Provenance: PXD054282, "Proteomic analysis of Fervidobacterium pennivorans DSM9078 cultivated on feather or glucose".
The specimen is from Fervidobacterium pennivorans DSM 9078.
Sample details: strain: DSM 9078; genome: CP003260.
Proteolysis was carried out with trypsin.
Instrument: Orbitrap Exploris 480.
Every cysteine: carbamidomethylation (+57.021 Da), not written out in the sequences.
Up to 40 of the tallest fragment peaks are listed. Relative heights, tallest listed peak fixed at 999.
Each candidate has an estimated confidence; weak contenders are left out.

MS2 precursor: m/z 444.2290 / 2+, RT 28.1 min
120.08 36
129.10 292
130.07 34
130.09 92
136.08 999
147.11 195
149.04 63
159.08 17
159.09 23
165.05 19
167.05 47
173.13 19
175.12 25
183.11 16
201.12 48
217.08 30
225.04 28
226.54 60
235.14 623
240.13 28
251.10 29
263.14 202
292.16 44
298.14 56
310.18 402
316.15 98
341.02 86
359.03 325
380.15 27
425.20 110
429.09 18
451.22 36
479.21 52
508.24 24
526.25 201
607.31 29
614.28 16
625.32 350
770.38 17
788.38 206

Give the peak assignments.
y1-H2O+ 129.10; y1-NH3+ 130.09; immonium Y 136.08; y1+ 147.11; int(VT-CO) 173.13; int(VT-H2O) 183.11; int(VT) 201.12; int(TD) 217.08; a2+ 235.14; b2+ 263.14; y2-H2O+ 292.16; int(VTD-H2O) 298.14; y2+ 310.18; int(VTD) 316.15; int(TDY) 380.15; y3+ 425.20; int(YVTD) 479.21; y4-H2O+ 508.24; y4+ 526.25; y5-H2O+ 607.31; y5+ 625.32; y6-H2O+ 770.38; y6+ 788.38

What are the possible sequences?
VYVTDYK
Chance of being right: 0.99

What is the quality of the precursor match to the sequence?
m/z calculated: 444.2291. Resulting error: -0.2 ppm.

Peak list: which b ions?
b2.

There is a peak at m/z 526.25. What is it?
Identity of m/z 526.25: y4+ - the last 4 residues (TDYK), charge 1+.